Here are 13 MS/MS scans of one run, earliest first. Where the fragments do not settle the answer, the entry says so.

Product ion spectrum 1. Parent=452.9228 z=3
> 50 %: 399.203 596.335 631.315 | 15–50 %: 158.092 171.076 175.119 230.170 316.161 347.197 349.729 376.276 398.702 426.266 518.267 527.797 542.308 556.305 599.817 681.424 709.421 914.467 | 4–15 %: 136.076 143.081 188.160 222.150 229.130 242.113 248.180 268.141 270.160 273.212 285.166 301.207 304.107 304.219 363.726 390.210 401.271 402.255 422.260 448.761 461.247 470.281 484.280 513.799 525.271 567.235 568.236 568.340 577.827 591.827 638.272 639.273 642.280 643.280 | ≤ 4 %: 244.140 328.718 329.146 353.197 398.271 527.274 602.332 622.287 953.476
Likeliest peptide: none found

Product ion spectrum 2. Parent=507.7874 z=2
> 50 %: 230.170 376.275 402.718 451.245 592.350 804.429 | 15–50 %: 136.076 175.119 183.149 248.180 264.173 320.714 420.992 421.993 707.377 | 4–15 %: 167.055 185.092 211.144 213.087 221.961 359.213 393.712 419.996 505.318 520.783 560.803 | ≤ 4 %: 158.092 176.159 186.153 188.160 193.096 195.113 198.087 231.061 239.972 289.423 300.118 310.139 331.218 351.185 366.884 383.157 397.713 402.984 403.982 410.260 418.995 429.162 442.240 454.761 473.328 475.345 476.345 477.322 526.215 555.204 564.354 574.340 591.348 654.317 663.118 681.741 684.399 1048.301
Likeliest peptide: none found

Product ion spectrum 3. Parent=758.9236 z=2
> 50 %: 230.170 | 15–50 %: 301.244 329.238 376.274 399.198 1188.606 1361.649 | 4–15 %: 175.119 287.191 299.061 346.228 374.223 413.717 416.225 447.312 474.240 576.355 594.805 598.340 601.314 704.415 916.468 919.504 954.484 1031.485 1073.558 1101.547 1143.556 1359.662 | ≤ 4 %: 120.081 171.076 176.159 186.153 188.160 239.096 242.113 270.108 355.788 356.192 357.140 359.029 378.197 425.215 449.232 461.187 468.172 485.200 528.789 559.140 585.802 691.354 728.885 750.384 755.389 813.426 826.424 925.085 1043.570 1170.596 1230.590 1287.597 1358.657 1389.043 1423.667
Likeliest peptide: (tmt)-VPGDSQQEAK(tmt)
Conf.: 98%
Ions assigned: intact tag (230.170); y9 (1188.606); a1 (301.244); b1 (329.238); y1 (376.274); y2 (447.312); y4 (704.415); y6 (919.504); b4 (598.340); y3 (576.355); y9^2 (594.805); internal PGD (270.108); internal PGDS (357.140); y9-18 (1170.596); b6 (813.426); internal PGDSQ (485.200); y9-18^2 (585.802)

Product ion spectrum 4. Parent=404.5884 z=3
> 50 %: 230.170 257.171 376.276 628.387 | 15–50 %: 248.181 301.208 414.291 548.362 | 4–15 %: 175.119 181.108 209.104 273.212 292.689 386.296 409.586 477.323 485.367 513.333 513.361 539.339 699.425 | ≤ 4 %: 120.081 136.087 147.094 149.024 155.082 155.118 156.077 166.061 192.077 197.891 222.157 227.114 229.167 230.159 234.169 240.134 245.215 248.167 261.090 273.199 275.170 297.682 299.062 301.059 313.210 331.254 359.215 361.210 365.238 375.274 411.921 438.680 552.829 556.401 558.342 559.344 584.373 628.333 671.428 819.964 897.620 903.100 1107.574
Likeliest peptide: no confident match

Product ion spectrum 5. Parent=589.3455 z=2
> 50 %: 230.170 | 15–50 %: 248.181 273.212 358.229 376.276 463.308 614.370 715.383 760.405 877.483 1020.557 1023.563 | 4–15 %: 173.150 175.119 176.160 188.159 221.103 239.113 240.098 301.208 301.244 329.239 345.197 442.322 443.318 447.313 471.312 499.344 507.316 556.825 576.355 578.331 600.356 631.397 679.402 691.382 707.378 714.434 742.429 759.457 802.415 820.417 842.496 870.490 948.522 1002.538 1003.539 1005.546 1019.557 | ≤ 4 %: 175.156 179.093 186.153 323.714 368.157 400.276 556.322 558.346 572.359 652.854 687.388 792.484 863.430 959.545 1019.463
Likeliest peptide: (tmt)-AGIEDSK(tmt)
Conf.: 80%
Other contenders: (tmt)-AGLEDSK(tmt), 20%
Ions assigned, taking the likeliest candidate: intact tag (230.170); y2 (463.308); b5 (715.383); y1 (376.276); y6 (877.483); b2 (358.229); a1 (273.212); b1 (301.208); b3 (471.312); a3 (443.318); y4 (707.378); y3 (578.331); b4 (600.356); b6 (802.415); a4 (572.359); a5 (687.388)

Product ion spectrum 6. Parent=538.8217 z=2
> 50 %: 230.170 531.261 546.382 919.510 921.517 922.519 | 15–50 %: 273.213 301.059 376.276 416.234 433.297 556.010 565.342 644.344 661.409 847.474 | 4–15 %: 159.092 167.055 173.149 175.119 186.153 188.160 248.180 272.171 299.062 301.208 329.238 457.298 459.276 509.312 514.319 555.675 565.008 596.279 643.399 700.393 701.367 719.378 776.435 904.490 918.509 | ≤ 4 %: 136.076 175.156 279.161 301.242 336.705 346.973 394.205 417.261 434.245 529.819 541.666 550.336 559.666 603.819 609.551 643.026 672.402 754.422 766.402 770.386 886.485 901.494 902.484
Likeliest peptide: no peptide assigned

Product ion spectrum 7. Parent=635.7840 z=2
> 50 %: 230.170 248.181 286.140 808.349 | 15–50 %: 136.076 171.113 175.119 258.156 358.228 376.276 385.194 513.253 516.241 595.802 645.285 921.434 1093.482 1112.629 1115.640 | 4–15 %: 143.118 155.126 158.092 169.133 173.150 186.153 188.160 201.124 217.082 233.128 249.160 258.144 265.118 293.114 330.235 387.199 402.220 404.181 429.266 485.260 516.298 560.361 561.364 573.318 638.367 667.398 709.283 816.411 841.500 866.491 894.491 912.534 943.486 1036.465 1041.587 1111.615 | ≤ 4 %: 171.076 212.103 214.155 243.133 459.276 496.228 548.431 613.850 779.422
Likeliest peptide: no reliable match

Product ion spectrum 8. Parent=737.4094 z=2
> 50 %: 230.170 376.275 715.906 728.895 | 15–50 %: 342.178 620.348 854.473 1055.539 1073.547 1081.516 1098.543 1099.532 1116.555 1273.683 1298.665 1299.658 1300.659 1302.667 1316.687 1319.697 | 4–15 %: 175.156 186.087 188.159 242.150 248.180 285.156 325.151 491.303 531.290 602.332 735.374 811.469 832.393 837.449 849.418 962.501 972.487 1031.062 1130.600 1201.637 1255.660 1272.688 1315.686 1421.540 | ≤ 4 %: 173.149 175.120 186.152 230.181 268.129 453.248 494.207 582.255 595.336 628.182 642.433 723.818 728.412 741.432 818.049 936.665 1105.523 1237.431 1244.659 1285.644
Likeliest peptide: no peptide assigned

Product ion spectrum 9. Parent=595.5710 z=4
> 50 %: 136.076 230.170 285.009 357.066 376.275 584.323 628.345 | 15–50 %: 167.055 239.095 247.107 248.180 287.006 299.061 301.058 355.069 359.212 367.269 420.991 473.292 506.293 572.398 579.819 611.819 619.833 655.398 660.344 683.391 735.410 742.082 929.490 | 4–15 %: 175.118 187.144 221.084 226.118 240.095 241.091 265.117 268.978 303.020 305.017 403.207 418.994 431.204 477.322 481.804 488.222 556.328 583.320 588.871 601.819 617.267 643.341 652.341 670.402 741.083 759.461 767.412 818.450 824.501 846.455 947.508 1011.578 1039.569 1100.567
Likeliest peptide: (tmt)-EPQVYTLPPSREEM(ox)TK(tmt)
Conf.: 99%
Ions assigned: y9-64^2 (628.345); b3 (584.323); intact tag (230.170); Y immonium (136.076); y1 (376.275); b4 (683.391); b1 (359.212); y9^2 (660.344); a4 (655.398); y8^2 (611.819); y8-64^2 (579.819); b6-18 (929.490); y11-64^2 (735.410); a3 (556.328); b6 (947.508); y5-64 (818.450); y2 (477.322); b5 (846.455); y11^2 (767.412)

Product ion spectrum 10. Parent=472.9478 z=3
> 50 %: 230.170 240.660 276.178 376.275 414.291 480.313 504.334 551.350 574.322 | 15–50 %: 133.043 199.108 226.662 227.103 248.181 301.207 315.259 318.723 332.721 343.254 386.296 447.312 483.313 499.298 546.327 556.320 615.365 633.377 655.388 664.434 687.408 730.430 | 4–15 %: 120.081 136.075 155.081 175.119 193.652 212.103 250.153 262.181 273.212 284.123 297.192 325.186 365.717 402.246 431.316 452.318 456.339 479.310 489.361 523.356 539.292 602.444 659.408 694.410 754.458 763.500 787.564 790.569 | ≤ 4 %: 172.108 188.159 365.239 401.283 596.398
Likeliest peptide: (tmt)-AIC(cam)IPEGAK(tmt)
Conf.: 99%
Ions assigned: intact tag (230.170); b3 (574.322); y3 (504.334); b2 (414.291); y1 (376.275); b1 (301.207); y5 (730.430); y4 (633.377); a3 (546.327); y2 (447.312); C(cam) immonium (133.043); a2 (386.296); y4-18 (615.365); b4 (687.408); a1 (273.212); a4 (659.408); y5^2 (365.717); internal PEG (284.123)

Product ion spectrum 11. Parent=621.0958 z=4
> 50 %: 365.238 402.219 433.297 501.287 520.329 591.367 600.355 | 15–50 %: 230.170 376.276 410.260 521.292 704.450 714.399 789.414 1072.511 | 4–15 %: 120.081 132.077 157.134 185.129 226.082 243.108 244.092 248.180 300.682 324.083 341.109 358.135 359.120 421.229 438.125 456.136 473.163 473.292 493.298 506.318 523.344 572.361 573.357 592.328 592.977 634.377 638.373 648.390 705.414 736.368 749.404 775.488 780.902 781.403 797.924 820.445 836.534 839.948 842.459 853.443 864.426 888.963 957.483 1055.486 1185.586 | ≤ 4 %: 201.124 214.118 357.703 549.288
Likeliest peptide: unidentified

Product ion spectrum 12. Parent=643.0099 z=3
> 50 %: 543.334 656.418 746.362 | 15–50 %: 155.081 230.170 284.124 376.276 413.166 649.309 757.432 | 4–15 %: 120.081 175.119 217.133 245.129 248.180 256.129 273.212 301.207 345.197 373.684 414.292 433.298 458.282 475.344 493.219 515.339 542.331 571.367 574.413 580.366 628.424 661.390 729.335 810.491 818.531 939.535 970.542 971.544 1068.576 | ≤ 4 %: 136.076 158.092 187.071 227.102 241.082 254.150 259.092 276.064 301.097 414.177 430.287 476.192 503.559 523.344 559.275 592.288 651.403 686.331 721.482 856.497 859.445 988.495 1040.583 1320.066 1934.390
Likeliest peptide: (tmt)-ALEIPGEELPGVC(cam)SAR
Conf.: 99%
Ions assigned: b3 (543.334); y7 (746.362); b4 (656.418); internal PG (155.081); intact tag (230.170); y6 (649.309); internal PGE (284.124); internal PGEE (413.166); y7^2 (373.684); y1 (175.119); b2 (414.292); b1 (301.207); a4 (628.424); y7-17 (729.335); b7 (939.535); y4 (493.219); a3 (515.339); b6 (810.491); b8 (1068.576); a1 (273.212); internal EE (259.092); y5 (592.288); y8 (859.445); y9 (988.495); internal EE-18 (241.082); internal PGV (254.150); y10^2 (559.275); y4-17 (476.192); internal GE (187.071); a8 (1040.583); y1-17 (158.092)
Apparently also in the isolation window: (tmt)-DILADVNHPFVVK(tmt)/3 at m/z 642.38, with y1 (376.276); b2 (458.282); y2 (475.344); b3 (571.367); y3 (574.413); y4 (721.482); b5 (757.432); y5 (818.531); b6 (856.497); b7 (970.542)

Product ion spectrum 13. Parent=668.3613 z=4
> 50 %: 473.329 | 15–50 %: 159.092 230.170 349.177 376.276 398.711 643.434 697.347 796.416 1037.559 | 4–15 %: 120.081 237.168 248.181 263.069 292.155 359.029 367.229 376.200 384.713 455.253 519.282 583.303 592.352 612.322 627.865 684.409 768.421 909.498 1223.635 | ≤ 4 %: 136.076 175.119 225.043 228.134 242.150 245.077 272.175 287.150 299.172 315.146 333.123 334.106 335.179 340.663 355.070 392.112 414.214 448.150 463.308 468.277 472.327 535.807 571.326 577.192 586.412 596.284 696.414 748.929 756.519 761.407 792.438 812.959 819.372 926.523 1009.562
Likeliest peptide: (tmt)-HTDNTVQWLRAM(ox)ESIGLPK(tmt)
Conf.: 75%
Other contenders: (tmt)-HTDNVTQWLRAM(ox)ESIGLPK(tmt), 5%
Ions assigned, taking the likeliest candidate: y2 (473.329); y1 (376.276); intact tag (230.170); b4^2 (349.177); b4 (697.347); y4 (643.434); W immonium (159.092); y2^2 (237.168); b3 (583.303); b1 (367.229); b3^2 (292.155); y5 (756.519); y3 (586.412); internal VQ (228.134); internal VQW (414.214); b2 (468.277); internal QW (315.146); internal QW-28 (287.150); b4-17^2 (340.663)

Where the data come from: Species: Homo sapiens. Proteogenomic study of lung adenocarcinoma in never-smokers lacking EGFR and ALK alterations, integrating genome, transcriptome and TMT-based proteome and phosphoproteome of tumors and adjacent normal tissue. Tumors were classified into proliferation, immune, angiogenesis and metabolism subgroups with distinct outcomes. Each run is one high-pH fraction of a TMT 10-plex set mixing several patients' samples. The sample: material: lung tissue; clinical group: never-smoker lung adenocarcinoma without EGFR or ALK alteration; extract: tryptic peptides, high-pH reversed-phase fraction, global proteome; fraction: 5. The sample was digested using trypsin. The instrument was Q Exactive, and the fragmentation method was HCD.